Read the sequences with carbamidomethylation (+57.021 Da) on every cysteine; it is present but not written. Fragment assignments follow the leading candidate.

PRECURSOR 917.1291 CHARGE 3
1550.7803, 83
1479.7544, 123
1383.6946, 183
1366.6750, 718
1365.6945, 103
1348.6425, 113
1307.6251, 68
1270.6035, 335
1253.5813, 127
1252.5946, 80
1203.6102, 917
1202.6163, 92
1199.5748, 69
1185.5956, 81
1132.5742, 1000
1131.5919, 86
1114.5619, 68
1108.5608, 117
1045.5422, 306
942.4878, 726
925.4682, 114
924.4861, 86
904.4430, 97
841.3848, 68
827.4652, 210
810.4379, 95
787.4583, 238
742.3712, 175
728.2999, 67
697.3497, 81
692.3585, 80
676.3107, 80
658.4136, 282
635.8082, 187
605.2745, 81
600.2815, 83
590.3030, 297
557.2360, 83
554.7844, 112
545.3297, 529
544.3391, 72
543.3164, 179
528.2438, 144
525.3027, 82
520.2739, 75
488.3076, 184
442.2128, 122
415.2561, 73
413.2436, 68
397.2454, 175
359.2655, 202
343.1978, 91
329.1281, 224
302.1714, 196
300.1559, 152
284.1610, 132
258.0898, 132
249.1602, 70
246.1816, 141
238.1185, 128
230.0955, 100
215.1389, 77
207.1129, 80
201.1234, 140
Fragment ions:
y2+	246.1816
y3+	359.2655
y4+	488.3076
y5+	545.3297
y6+	658.4136
y7+	787.4583
y9+	1045.5422
y10+	1132.5742
y11+	1203.6102
y12+	1366.6750
y13+	1479.7544
y16++	904.4430
b2+	201.1234
b3+	302.1714
b4+	415.2561
b5+	543.3164
b8+	827.4652
b9+	942.4878
b11+	1199.5748
b12+	1270.6035
b13+	1383.6946
y10-H2O+	1114.5619
y11-H2O+	1185.5956
b3-H2O+	284.1610
b4-H2O+	397.2454
b5-H2O+	525.3027
b7-NH3+	697.3497
b8-NH3+	810.4379
b9-H2O+	924.4861
b9-NH3+	925.4682
b12-H2O+	1252.5946
b12-NH3+	1253.5813
b13-H2O+	1365.6945
internal-TL	215.1389
internal-PC-CO	230.0955
internal-PC	258.0898
internal-EIG	300.1559
internal-PCA	329.1281
internal-TLQ	343.1978
internal-PCAL	442.2128
internal-PCALY	605.2745
internal-PCALYA	676.3107
Top candidate: TVTLQGNLDPCALYASEEEIGQ[+0.9840]LVK 99%
Mods: deamidation on Q22; Calculated mass: 2748.3528 Da; Error: +4.6 ppm; Bond coverage: 18 of 24; Species: Homo sapiens; Measured neutral mass: 2748.365 Da; Order not shown by the fragments: T1-V2, G6-L8, P10-C11, V24-K25

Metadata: The sample derives from Homo sapiens. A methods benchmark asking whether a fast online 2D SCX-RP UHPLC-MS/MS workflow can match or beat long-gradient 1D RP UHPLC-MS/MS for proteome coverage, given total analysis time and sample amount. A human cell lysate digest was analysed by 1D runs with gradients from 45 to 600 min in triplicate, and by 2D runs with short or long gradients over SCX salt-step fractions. Conditions of this sample: run type: fraction series; material: cell lysate tryptic digest; method: 2D SCX-RP UHPLC-MS/MS, long gradients; fraction: SCX 10 mM salt step. Enzymatic digestion was performed using trypsin. These are HCD spectra.